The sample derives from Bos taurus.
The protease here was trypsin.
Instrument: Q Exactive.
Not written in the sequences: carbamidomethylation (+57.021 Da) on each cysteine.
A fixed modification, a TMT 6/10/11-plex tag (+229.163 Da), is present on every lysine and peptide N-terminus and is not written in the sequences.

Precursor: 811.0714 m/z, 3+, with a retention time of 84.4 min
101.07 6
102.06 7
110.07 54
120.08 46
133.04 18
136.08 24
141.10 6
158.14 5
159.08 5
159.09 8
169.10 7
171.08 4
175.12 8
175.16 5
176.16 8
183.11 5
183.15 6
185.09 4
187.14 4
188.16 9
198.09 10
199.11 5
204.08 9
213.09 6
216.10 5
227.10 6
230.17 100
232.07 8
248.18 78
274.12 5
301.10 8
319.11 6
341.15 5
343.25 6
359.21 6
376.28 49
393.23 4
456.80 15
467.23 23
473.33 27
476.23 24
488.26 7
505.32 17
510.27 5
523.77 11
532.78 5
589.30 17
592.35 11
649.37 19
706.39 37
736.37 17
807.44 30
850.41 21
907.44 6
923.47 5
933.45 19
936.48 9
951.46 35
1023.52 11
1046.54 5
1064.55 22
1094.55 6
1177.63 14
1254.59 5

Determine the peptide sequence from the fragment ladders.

The 3+ precursor ion, m/z 811.0714, has neutral mass 2430.192 Da.

y ions in order from the C-terminus, measured from water plus a proton (19.018):
y1 376.28: +357.26 = K(+229.16)
y2 505.32: +129.04 = E
y3 592.35: +87.03 = S
y4 649.37: +57.02 = G
y5 706.39: +57.02 = G
y6 807.44: +101.05 = T
y7 936.48: +129.04 = E
y8 1023.52: +87.04 = S
y9 1094.55: +71.03 = A
y10 1254.59: +160.04 = C(+57.02)
Intact peptide (MH+) less the final y ion: 1176.61 = a gap that this step does not resolve

b ladder, read from the N-terminal end, beginning with a proton (1.007):
b1 359.21: +358.20 = E with the terminal +229.16
b2 488.26: +129.05 = E
b3 589.30: +101.04 = T
b4 736.37: +147.07 = F
b5 850.41: +114.04 = N
b6 951.46: +101.05 = T
b7 1064.55: +113.09 = L/I
b8 1177.63: +113.08 = L/I

The spectrum matches EETFNTLLCASETGGSEK, whose calculated mass is 2430.199 Da. The steps do not tell L from I, so the letters chosen there are not shown by the ladders.

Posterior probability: 99%
Peak annotations: y1 = 376.28, y2 = 505.32, y3 = 592.35, y4 = 649.37, y5 = 706.39, y6 = 807.44, y7 = 936.48, y8 = 1023.52, y9 = 1094.55, y10 = 1254.59, b1 = 359.21, b2 = 488.26, b3 = 589.30, b4 = 736.37, b5 = 850.41, b6 = 951.46, b7 = 1064.55, b8 = 1177.63, b6-H2O = 933.45, b7-H2O = 1046.54, a6 = 923.47, internal AS = 159.08, internal NT-H2O = 198.09, internal CA-CO = 204.08, internal NT = 216.10, internal CA = 232.07, internal LC = 274.12, internal CAS-H2O = 301.10, internal CAS = 319.11, imm E = 102.06, imm F = 120.08, imm C(cam) = 133.04, whole tag = 230.17